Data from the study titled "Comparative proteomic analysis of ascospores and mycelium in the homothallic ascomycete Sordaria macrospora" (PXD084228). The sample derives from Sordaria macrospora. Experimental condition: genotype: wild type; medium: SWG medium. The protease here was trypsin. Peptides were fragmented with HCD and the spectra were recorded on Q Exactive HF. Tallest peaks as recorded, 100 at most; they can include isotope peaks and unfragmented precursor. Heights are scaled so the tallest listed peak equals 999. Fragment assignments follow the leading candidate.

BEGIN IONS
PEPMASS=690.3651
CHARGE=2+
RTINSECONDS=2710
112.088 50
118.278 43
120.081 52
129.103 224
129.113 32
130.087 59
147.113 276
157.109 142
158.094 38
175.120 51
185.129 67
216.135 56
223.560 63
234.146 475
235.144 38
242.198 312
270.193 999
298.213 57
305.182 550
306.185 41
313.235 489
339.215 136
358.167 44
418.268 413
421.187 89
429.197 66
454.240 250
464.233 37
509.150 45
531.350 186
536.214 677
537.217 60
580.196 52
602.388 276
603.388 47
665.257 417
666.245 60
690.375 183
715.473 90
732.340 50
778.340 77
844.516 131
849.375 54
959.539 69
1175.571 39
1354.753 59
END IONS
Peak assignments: 112.09 (Imm-R-NH3); 129.10 (y1-H2O+); 129.11 (a1+); 130.09 (y1-NH3+); 147.11 (y1+); 185.13 (IA internal); 216.14 (y2-H2O+); 234.15 (y2+); 242.20 (a2+); 270.19 (b2+); 298.21 (IAI internal); 305.18 (y3+); 306.19 (y3+ isotope); 418.27 (y4+); 421.19 (b3+); 429.20 (DEIA internal); 531.35 (y5+); 536.21 (b4+); 537.22 (b4+ isotope); 602.39 (y6+); 603.39 (y6+ isotope); 665.26 (b5+); 715.47 (y7+); 778.34 (b6+); 844.52 (y8+); 849.38 (b7+); 959.54 (y9+)
Ranked matches:
1) RIC(+47.98)DEIAIIASK (confidence 90%)
Chemical formula: C57H102N16O21S
Calculated monoisotopic mass: 1378.7126 Da
Intensity explained: 76%
Source protein: 40S ribosomal protein S17 (SMACR_07374, A0A8S8ZJZ2)
Residues the ladder does not order: R1-I2